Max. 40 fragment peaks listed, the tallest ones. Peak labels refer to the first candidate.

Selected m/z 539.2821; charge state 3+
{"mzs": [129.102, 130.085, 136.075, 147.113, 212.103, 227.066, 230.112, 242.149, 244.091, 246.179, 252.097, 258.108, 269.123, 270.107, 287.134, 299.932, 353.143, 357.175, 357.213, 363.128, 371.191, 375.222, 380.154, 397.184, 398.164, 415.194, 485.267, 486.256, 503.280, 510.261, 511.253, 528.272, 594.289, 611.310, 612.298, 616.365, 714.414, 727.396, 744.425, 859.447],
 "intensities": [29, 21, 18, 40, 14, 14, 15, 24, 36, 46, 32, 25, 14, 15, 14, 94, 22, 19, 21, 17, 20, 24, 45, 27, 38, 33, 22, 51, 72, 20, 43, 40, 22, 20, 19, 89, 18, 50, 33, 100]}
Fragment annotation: 129.10 is y1-H2O, 130.09 is y1-NH3, 147.11 is y1, 212.10 is int TQ-H2O, 230.11 is int TQ, 242.15 is int QL, 244.09 is int QD, 246.18 is y2, 258.11 is int QE, 269.12 is b2-H2O, 270.11 is b2-NH3, 287.13 is b2, 357.18 is int DQI, 357.21 is y3-H2O, 371.19 is int IQE, 375.22 is y3, 397.18 is b3-H2O, 398.16 is b3-NH3, 415.19 is b3, 485.27 is y4-H2O, 486.26 is y4-NH3, 503.28 is y4, 510.26 is b4-H2O, 511.25 is b4-NH3, 528.27 is b4, 611.31 is b5-H2O, 612.30 is b5-NH3, 616.37 is y5, 727.40 is y6-NH3, 744.43 is y6, 859.45 is y7
Candidate peptides: {"(cam)-QTQLTQDQIQEVK": "60%"}

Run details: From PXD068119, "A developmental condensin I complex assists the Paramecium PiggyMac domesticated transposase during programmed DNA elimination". Sample source (organism): Paramecium tetraurelia. Enzyme used for proteolysis: trypsin. Instrument for these spectra: timsTOF Pro 2.